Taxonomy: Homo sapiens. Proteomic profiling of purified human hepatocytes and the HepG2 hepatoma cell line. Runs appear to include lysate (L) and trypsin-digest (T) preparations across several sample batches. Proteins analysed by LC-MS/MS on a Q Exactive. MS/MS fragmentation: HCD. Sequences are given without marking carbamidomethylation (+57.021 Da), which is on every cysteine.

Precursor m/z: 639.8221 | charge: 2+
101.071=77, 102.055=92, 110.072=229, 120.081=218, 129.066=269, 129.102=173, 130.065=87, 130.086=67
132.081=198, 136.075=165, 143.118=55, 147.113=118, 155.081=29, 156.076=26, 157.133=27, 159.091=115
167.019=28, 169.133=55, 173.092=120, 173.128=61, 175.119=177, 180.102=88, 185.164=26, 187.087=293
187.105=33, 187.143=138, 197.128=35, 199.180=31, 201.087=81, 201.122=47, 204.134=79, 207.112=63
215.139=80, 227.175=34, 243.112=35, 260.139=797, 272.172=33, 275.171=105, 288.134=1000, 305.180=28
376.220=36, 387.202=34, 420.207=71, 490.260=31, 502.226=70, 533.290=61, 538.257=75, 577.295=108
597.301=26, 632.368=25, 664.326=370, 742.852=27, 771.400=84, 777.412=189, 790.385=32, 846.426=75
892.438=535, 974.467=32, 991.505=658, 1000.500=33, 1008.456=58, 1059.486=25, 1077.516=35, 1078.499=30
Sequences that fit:
1. TWVDISSNTAGK - firm, 99%
Calculated monoisotopic mass: 1277.6252 Da | Precursor mass error: +3.5 ppm | Explained intensity: 63% | Cleavages seen: 10 of 11 | Taxon: Homo sapiens | Measured neutral mass: 1277.630 Da | Stretches of unproven order: T1-W2
Fragment matches:
| m/z | ion |
|---|---|
| 288.134 | b2 |
| 260.139 | a2 |
| 991.505 | y10 |
| 892.438 | y9 |
| 664.326 | y7 |
| 129.066 | AG internal |
| 777.412 | y8 |
| 129.102 | y1-H2O |
| 173.092 | TA internal |
| 147.113 | y1 |
| 159.091 | imm(W) |
| 577.295 | y6 |
| 275.171 | y3 |
| 204.134 | y2 |
| 101.071 | AG-CO internal |
| 502.226 | b4 |
| 130.086 | y1-NH3 |
| 173.128 | IS-CO internal |
| 201.122 | IS internal |
| 376.220 | y4 |
| 387.202 | b3 |
| 187.105 | y2-NH3 |
| 490.260 | y5 |
| 155.081 | TA-H2O internal |
| 597.301 | b5-H2O |